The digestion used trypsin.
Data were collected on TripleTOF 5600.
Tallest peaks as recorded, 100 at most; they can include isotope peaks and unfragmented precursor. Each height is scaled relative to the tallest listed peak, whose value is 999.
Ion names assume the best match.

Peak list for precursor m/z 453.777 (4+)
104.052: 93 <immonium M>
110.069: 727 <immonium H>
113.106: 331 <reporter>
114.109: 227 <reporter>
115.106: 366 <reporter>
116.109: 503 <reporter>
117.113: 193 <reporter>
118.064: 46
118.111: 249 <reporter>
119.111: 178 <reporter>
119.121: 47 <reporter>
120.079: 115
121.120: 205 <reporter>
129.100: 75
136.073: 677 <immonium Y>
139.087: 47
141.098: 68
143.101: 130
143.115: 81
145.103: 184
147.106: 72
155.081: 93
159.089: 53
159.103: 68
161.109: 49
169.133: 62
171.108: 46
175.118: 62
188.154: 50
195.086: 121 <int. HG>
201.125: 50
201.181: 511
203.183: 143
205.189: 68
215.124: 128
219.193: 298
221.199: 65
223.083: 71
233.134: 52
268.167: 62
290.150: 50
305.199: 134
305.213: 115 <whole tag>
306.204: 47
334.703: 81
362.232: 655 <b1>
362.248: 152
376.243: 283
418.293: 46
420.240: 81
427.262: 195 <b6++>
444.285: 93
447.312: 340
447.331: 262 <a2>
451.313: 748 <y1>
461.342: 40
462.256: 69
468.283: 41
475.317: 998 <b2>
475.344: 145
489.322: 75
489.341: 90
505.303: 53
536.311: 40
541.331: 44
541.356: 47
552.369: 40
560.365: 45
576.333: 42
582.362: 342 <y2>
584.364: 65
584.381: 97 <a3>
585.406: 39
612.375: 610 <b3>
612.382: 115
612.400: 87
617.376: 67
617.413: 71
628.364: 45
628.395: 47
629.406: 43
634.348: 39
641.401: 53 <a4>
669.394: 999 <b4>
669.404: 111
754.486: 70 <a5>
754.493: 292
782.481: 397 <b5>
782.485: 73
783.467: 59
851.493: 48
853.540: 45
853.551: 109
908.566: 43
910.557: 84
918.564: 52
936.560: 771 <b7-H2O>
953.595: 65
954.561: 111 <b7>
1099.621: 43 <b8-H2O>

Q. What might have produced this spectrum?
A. [iTRAQ8plex]-GIHGLATYIMK[iTRAQ8plex] [99%]

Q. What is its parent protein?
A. Beta-glucosidase (Ahy_B08g091286, A0A444Y206), residues 407 to 417 (not unique: other genes encoding it, 1).

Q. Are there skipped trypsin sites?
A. There are none.